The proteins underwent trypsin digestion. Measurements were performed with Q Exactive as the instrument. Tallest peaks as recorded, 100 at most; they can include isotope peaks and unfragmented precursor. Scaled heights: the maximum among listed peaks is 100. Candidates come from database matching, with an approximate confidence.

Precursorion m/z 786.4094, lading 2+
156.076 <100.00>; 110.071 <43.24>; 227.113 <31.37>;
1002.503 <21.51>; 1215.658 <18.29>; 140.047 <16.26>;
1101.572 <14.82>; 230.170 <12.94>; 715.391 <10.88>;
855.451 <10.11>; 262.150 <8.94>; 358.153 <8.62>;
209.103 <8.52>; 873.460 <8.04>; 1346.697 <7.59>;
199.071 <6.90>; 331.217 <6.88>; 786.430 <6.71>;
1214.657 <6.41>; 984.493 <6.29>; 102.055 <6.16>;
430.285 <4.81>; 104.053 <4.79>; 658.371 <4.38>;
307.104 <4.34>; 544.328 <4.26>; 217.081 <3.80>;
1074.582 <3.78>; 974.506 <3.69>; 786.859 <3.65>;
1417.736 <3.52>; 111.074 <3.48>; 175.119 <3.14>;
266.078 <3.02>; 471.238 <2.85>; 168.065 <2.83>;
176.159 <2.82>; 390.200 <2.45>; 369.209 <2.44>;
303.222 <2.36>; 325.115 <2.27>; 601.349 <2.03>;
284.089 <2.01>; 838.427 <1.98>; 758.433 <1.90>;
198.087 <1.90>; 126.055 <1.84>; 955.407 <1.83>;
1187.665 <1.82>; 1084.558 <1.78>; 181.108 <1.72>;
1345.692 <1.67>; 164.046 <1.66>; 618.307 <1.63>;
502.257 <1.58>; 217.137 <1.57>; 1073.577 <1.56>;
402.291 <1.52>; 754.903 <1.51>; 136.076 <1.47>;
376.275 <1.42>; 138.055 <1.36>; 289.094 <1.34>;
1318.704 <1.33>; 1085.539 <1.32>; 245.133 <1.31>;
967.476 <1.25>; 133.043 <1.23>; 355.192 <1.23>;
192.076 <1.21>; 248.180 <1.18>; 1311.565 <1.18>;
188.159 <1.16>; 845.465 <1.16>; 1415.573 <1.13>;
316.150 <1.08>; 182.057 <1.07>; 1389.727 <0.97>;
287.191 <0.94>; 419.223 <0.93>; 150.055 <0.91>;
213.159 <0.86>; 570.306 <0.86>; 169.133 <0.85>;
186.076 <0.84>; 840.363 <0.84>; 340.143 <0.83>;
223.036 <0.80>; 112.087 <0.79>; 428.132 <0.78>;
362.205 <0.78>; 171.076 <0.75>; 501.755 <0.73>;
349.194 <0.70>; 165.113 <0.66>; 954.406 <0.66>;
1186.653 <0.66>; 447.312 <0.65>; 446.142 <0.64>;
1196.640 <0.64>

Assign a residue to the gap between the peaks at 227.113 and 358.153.
The difference is 131.040, which corresponds to methionine (M), residue mass 131.040.

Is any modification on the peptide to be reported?
Yes. Present: a TMT 6/10/11-plex tag on the N-terminus.

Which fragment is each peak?
102.055 [imm. E], 104.053 [imm. M], 110.071 [imm. H], 111.074 [imm. H isotope], 156.076 [y1+], 199.071 [internal-SE-H2O], 209.103 [y2-H2O+], 213.159 [internal-VL], 217.081 [internal-SE], 217.137 [internal-LM-CO], 227.113 [y2+], 230.170 [tag ion], 245.133 [internal-LM], 303.222 [a1+], 316.150 [internal-SEV], 331.217 [b1+], 340.143 [y3-H2O+], 358.153 [y3+], 402.291 [a2+], 430.285 [b2+], 471.238 [y4+], 544.328 [b3+], 570.306 [y5+], 601.349 [b4+], 658.371 [b5+], 715.391 [b6+], 845.465 [a8+], 855.451 [b8-H2O+], 873.460 [b8+], 974.506 [a9+], 984.493 [b9-H2O+], 1002.503 [b9+], 1073.577 [a10+], 1101.572 [b10+], 1186.653 [a11+], 1196.640 [b11-H2O+], 1214.657 [b11+], 1345.692 [b12+]

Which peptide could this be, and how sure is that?
[+229.1629]-TVNGGGASEVLMAH [very high]

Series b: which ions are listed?
b1, b2, b3, b4, b5, b6, b8, b9, b10, b11 and b12.

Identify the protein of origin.
T-complex protein 1 subunit beta (NEMVEDRAFT_v1g191440, A7SMT1), residues 404 to 417; the same sequence is also encoded elsewhere (other genes: 1).

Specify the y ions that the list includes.
y1, y2, y3, y4 and y5.